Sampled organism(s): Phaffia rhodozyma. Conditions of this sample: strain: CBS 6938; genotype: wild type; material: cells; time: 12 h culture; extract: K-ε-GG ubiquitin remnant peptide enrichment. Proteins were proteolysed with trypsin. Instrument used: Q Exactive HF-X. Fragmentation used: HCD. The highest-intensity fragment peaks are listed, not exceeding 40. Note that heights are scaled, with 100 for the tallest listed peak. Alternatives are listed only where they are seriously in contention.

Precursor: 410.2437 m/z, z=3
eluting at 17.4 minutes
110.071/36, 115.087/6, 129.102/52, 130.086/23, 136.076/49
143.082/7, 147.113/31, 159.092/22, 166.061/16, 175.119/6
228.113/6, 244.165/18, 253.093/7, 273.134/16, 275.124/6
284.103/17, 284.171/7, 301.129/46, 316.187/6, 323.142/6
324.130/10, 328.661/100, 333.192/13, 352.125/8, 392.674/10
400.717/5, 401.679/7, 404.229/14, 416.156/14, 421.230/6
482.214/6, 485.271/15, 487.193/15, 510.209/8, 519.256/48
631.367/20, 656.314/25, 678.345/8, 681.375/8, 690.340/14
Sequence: GKGEIIPLHHK (high, 99%)
Monoisotopic mass: 1227.7088 Da | Cleavages seen: 5 of 10 | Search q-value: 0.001 | Protein: Endoplasmic reticulum ca-transporting P-type atpase (A0A0F7SXL9) | Observed mass: 1227.709 Da | Order taken from the database: G1-I5, P7-L8
Marked peaks:
- 110.071: imm H
- 129.102: y1-H2O+
- 130.086: y1-NH3+
- 147.113: y1+
- 284.171: y2+
- 316.187: y5++
- 421.230: y3+
- 485.271: b5+
- 631.367: y5+